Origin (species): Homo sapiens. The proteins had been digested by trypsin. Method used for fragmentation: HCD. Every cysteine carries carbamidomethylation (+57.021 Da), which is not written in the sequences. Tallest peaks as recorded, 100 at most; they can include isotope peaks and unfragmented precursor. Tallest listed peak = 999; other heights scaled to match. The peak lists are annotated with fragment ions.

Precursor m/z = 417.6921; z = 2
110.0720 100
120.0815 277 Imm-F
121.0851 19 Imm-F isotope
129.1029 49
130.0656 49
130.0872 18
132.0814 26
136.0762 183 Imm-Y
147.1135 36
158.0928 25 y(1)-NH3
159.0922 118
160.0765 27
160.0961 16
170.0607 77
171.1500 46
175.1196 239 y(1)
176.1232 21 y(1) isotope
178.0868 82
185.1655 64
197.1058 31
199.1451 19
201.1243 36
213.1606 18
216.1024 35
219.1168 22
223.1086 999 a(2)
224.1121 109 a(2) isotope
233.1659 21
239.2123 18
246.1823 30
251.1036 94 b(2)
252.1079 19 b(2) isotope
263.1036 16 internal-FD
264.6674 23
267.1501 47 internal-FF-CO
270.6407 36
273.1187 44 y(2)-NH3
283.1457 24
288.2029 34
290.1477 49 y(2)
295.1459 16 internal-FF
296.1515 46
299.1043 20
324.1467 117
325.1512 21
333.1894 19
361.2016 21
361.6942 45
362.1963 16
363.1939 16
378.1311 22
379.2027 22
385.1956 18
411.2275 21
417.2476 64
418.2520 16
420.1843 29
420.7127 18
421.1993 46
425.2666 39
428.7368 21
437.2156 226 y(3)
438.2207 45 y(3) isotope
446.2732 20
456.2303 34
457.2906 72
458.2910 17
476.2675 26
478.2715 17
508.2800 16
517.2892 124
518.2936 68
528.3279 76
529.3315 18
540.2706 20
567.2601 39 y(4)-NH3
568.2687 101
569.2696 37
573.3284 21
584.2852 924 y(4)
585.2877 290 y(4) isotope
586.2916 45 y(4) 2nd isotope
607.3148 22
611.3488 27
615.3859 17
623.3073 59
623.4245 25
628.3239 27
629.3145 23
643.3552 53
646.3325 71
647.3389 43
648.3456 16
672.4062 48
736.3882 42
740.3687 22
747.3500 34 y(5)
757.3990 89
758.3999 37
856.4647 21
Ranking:
1) SYFFDR: near certain
Monoisotopic mass: 833.3708 Da
Error: -1.4 ppm
Protein match: Integral membrane protein GPR137 (GPR137, Q96N19)
Protein positions: 319-324
Measured neutral mass: 833.370 Da